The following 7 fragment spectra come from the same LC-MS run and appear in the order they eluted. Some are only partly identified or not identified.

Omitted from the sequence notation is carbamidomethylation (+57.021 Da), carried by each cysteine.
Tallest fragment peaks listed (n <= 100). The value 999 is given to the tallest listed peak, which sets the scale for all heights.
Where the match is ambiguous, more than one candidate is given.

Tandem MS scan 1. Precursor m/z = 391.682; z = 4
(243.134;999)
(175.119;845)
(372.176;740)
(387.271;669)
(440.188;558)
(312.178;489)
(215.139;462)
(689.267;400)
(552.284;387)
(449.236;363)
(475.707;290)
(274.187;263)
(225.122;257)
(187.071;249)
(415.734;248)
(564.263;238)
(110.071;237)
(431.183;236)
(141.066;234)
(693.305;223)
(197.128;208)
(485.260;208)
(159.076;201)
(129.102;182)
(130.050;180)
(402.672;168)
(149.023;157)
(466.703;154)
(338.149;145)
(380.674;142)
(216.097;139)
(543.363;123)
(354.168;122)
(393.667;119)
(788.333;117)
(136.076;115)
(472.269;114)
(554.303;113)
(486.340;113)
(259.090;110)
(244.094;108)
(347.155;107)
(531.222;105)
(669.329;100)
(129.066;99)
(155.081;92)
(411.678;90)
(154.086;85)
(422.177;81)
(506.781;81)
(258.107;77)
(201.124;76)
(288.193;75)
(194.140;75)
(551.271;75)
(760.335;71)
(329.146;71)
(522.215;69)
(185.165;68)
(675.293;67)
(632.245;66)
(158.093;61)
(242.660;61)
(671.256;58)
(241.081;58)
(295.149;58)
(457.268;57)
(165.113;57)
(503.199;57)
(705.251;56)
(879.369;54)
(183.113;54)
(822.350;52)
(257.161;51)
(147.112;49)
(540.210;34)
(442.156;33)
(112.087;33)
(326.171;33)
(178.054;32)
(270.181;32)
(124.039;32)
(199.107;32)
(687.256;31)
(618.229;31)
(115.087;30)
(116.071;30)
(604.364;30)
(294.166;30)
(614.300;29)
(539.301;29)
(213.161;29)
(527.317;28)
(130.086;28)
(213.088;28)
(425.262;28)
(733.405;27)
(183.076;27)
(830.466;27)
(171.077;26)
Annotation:
- y1 +R, 175.119
- y2 +H, 312.178
- y3 +H, 449.236
- y3++, 225.122
- y4 +D, 564.263
- y5 +E, 693.305
- y5++, 347.155
- y6 +E, 822.350
- y6++, 411.678
- y7 +G, 879.369
- y7++, 440.188
- y8++ +A, 475.707
- b2 +LE, 243.134
- b3 +E, 372.176
- b4 +L, 485.260
- b5 +E, 614.300
- y1-NH3, 158.093
- y2-H2O, 294.166
- y2-NH3, 295.149
- y5-H2O, 675.293
- y5-H2O++, 338.149
- y6-H2O++, 402.672
- y7-H2O++, 431.183
- y8-H2O++, 466.703
- y9-H2O++, 531.222
- b3-H2O, 354.168
- a2, 215.139
- a4, 457.268
- int. AG, 129.066
- int. GE-CO, 159.076
- int. GE, 187.071
- int. EAG, 258.107
- imm H, 110.071
- imm R-NH3, 112.087
Sequences that fit:
1) LEELEAGEEDHHR: 0.99
Taxon: Amycolatopsis mediterranei
Precursor neutral mass: 1562.699 Da
Probable second peptide in the scan: ACRDEGVIVR, 3+, precursor 392.20. Ions: y2 274.187, y3 387.271, y4 486.340, b4 503.199, y5 543.363, b5 632.245, b6 689.267, b7 788.333

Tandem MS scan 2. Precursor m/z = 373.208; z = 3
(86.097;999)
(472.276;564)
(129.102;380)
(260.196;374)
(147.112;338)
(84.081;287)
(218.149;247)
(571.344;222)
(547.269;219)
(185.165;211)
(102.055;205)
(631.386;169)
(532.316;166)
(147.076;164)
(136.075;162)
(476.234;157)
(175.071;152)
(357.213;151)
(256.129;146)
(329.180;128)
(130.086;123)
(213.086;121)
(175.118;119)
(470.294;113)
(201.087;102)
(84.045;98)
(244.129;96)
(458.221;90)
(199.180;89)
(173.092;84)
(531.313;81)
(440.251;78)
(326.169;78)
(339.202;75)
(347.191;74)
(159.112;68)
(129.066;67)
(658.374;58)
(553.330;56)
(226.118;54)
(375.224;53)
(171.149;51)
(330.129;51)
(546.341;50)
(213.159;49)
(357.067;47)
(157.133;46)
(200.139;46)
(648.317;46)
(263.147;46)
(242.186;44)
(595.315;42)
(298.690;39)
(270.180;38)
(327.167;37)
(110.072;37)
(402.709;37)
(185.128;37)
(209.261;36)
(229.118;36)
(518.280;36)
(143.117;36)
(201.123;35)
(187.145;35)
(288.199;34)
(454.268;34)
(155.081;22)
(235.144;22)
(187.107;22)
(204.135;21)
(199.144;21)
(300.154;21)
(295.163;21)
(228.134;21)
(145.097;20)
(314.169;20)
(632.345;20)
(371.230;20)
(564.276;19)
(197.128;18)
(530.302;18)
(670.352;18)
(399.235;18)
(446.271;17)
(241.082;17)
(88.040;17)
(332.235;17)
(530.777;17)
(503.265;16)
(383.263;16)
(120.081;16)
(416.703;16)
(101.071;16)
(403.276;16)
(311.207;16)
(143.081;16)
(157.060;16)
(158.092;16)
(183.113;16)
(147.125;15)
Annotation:
- y1 +K, 147.112
- y2 +A, 218.149
- y3 +E, 347.191
- y4 +E, 476.234
- y5 +A, 547.269
- y6 +T, 648.317
- b2 +DK, 244.129
- b3 +I, 357.213
- b4 +L, 470.294
- b5 +T, 571.344
- y1-H2O, 129.102
- y1-NH3, 130.086
- y2-H2O, 200.139
- y2-NH3, 201.123
- y3-H2O, 329.180
- y4-H2O, 458.221
- b2-H2O, 226.118
- b3-H2O, 339.202
- b5-H2O, 553.330
- a1, 88.040
- int. AEE, 330.129
- imm E-H2O, 84.045
- imm K-NH3, 84.081
- imm L/I, 86.097
- imm E, 102.055
Sequences that fit:
1) DKILTAEEAK: 0.99
Taxon: Amycolatopsis mediterranei
Precursor neutral mass: 1116.602 Da

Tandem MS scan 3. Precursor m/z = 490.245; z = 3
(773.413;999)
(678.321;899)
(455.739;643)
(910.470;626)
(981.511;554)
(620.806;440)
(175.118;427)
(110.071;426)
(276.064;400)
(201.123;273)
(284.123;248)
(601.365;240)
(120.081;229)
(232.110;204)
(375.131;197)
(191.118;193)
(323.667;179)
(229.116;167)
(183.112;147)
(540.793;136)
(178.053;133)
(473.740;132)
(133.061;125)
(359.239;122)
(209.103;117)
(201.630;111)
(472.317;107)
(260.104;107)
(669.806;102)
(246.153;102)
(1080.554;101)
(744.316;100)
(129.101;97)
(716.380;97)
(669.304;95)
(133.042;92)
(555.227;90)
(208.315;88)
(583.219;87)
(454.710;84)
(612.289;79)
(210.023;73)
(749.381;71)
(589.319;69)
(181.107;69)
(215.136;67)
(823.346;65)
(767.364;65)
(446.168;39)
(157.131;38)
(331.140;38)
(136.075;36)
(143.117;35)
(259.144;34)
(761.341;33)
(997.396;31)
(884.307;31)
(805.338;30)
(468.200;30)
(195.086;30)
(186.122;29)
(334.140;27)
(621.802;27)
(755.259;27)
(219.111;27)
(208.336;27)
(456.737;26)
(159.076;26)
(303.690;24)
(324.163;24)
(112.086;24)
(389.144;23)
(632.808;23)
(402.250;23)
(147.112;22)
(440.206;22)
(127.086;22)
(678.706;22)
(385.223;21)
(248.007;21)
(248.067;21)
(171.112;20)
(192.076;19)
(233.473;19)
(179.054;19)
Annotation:
- y1 +R, 175.118
- y2 +A, 246.153
- y3 +L, 359.239
- y4 +L, 472.317
- y5 +E, 601.365
- y6 +D, 716.380
- y7 +G, 773.413
- y8 +H, 910.470
- y8++, 455.739
- y9 +A, 981.511
- y10++ +V, 540.793
- y11++ +C, 620.806
- y12++ +D, 678.321
- b2 +ID, 229.116
- b3 +C, 389.144
- b9, 997.396
- b11++ +LL, 612.289
- y12-H2O++, 669.304
- y12-NH3++, 669.806
- a2, 201.123
- int. VA-CO, 143.117
- int. VA, 171.112
- int. AH-CO, 181.107
- int. HG, 195.086
- int. AH, 209.103
- int. CV-CO, 232.110
- int. DC-CO, 248.067
- int. CV, 260.104
- int. DC, 276.064
- int. CVA, 331.140
- int. DCV, 375.131
- int. DCVA, 446.168
- int. CVAH, 468.200
- imm H, 110.071
- imm R-NH3, 112.086
- imm C(cam), 133.042
Sequences that fit:
1) IDCVAHGDELLAR: 0.99
Taxon: Amycolatopsis mediterranei
Precursor neutral mass: 1467.713 Da

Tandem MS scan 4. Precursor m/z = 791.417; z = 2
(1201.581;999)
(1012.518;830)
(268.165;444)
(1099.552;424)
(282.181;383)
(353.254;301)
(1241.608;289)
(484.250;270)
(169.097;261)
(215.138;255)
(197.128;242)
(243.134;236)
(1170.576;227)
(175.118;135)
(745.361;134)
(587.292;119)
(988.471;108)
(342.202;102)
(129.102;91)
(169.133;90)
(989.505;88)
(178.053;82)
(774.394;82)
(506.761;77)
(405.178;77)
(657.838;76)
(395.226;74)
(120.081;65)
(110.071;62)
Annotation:
- y1 +R, 175.118
- y4 +PPD, 484.250
- y9, 989.505
- y11 +PD, 1201.581
- y12++ +L, 657.838
- b2 +VP, 197.128
- b3 +A, 268.165
- a2, 169.133
- int. PAL, 282.181
Sequences that fit:
1) VPALPDTAGYLPPDR: 0.90
Taxon: Amycolatopsis mediterranei
Precursor neutral mass: 1580.819 Da
Probable second peptide in the scan: EIVAASPGLGTPEWR, 2+, precursor 791.92. Ions: b2 243.134, b3 342.202, y4 587.292, y6 745.361, y9 1012.518, y10 1099.552

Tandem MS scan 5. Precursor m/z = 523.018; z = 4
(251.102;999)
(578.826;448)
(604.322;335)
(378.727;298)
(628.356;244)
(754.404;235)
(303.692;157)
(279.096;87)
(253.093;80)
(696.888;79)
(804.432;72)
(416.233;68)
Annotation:
- y7++, 378.727
- y11++, 578.826
- y12++ +V, 628.356
- y13++ +H, 696.888
- y14++ +D, 754.404
- y17+++ +GFV, 604.322
- b2 +DY, 279.096
- a2, 251.102
- int. DH, 253.093
Sequences that fit:
1) DYGFVDHVLTADIARPGSR: 0.90
Taxon: Amycolatopsis mediterranei
Precursor neutral mass: 2088.043 Da

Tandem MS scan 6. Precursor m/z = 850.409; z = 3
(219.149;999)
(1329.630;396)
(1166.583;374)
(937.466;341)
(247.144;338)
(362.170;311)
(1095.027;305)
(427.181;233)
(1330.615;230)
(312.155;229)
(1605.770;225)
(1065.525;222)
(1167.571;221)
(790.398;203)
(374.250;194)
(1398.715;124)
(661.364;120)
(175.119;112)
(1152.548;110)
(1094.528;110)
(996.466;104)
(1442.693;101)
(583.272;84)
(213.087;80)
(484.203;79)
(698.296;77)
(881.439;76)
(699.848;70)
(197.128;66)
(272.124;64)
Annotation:
- y1 +R, 175.119
- y3 +AK, 374.250
- y6 +TAD, 661.364
- y7 +E, 790.398
- y8 +F, 937.466
- y9 +Q, 1065.525
- y10 +T, 1166.583
- y11 +Y, 1329.630
- y13 +YL, 1605.770
- y15++ +GV, 881.439
- y17++ +DD, 996.466
- y19++ +PV, 1094.528
- b2 +FV, 247.144
- b3 +D, 362.170
- a2, 219.149
- int. PV, 197.128
- int. DP, 213.087
- int. DGV, 272.124
- int. VDP, 312.155
- int. DPVD, 427.181
- int. PVDDG, 484.203
- int. PVDDGV, 583.272
Sequences that fit:
1) FVDPVDDGVYLYTQFETADAKR: 0.99
Taxon: Amycolatopsis mediterranei
Precursor neutral mass: 2548.205 Da

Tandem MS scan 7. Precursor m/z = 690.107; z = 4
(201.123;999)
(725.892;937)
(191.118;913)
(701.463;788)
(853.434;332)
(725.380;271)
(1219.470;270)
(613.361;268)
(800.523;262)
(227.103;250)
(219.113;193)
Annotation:
- y6, 701.463
- y7 +V, 800.523
- y11++, 613.361
- b2 +SI, 201.123
- int. PE, 227.103
Sequences that fit:
1) SILAEYGVHDSDTGSPEAQVALLTKR: 0.60
2) something unlisted: 0.40
Precursor neutral mass: 2756.399 Da

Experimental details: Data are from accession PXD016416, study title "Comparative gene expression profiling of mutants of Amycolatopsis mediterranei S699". Derived from Amycolatopsis mediterranei S699. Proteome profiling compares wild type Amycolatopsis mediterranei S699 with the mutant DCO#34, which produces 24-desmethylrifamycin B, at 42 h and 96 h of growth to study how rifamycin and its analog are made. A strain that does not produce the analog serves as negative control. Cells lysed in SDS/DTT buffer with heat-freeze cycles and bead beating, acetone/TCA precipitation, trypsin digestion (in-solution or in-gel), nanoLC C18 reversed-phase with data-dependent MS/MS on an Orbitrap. Sample details: material: cells. Digest: trypsin. The experiment used Q Exactive as its mass spectrometer.